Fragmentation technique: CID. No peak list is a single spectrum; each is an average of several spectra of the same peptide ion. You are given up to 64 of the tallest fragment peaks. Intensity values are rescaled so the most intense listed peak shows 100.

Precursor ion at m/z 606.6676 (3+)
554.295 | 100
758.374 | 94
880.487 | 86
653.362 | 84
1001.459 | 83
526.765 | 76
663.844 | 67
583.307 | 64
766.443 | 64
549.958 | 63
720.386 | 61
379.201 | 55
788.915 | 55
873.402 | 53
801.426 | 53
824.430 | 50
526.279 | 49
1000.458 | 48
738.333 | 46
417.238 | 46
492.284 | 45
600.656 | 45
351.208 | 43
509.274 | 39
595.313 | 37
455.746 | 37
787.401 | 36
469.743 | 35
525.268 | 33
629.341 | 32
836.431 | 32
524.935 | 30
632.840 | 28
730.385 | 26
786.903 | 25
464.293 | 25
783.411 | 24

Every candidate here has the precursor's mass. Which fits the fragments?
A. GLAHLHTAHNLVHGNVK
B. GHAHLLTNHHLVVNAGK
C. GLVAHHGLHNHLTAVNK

It's A: GLAHLHTAHNLVHGNVK. b and y ion matches: 22 for A, 4 for B and 2 for C.

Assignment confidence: 0.99
Peak labels: 417.238 is y(4), 554.295 is y(5) +H, 653.362 is y(6) +V, 766.443 is y(7) +L, 880.487 is y(8) +N, 509.274 is y(9)++ +H, 595.313 is y(11)++ +TA, 663.844 is y(12)++ +H, 720.386 is y(13)++ +L, 788.915 is y(14)++ +H, 526.279 is y(14)+++, 824.430 is y(15)++ +A, 549.958 is y(15)+++, 379.201 is b(4), 492.284 is b(5) +L, 629.341 is b(6) +H, 730.385 is b(7) +T, 801.426 is b(8) +A, 469.743 is b(9)++ +H, 526.765 is b(10)++ +N, 583.307 is b(11)++ +L, 632.840 is b(12)++ +V, 786.903 is b(15)++ +HGN, 836.431 is b(16)++ +V, 783.411 is b(8)-H2O, 351.208 is a(4), 464.293 is a(5), 600.656 is prec-H2O+++, 787.401 is b(15)++ M+1